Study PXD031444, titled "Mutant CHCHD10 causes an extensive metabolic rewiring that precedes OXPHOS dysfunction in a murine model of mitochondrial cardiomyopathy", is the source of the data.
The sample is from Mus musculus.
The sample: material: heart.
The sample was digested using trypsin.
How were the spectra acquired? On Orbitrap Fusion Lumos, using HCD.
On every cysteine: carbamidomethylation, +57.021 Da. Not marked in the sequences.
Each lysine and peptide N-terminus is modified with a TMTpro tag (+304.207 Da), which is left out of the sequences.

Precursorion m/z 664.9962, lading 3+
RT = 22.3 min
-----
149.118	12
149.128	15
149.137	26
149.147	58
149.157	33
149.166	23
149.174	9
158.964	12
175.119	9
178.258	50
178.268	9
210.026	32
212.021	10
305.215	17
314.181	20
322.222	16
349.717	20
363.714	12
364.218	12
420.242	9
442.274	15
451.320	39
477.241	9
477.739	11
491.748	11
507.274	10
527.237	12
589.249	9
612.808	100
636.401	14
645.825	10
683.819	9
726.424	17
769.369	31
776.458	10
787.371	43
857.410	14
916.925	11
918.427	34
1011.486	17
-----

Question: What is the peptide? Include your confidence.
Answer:
1) DSFDGRGPPGPESQSR, 99%

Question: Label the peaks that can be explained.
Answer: 175.119 y1; 477.241 y4; 857.410 y8; 477.739 y9++; 1011.486 y10; 612.808 y12++; 787.371 y15++; 420.242 b1; 507.274 b2; 769.369 b4; 491.748 b6++; 645.825 b10++; 305.215 whole tag

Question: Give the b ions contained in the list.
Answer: b1, b2, b4, b6 and b10.